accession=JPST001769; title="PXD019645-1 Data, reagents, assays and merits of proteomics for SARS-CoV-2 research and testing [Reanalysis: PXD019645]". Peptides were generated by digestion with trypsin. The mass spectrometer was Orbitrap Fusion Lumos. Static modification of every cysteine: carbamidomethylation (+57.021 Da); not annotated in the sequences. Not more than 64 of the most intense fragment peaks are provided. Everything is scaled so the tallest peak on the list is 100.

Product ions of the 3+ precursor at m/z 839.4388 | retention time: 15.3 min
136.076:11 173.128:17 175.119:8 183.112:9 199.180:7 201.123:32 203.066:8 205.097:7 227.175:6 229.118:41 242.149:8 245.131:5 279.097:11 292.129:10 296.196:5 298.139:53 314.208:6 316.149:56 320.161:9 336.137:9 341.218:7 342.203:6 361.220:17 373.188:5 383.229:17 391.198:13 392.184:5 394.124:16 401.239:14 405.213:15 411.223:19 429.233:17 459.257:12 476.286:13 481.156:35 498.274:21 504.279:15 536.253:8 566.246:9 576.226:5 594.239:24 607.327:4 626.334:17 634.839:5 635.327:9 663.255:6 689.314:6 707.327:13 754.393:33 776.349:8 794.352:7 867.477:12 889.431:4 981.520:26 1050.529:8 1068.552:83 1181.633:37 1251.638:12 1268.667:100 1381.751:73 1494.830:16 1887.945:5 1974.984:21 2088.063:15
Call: LDSLLSDYDILSLSNIQQHSVR [firm]
Mods: none
Formula: C109H178N30O38
Monoisotopic mass: 2515.2918 Da
Precursor error: +1.1 ppm
Bonds covered: 17 of 21
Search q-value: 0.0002
Precursor neutral mass: 2515.295 Da
Fragment annotation: 1268.667 y11, 1068.552 y9, 1381.751 y12, 316.149 b3, 298.139 b3-H2O, 229.118 b2, 1181.633 y10, 481.156 int. SDYD, 754.393 y6, 201.123 a2, 981.520 y8, 498.274 y4, 1974.984 y17, 411.223 b4-H2O, 429.233 b4, 361.220 y3, 626.334 y5, 394.124 int. DYD, 1494.830 y13, 2088.063 y18, 401.239 a4, 867.477 y7, 1251.638 y11-NH3, 136.076 Imm-Y, 279.097 int. DY, 203.066 int. DS, 175.119 y1, 242.149 int. IQ, 199.180 int. LL-CO, 227.175 int. LL, 342.203 int. DIL, 314.208 int. SLL, 1887.945 y16, 296.196 int. SLL-H2O, 634.839 y11++, 889.431 b8-H2O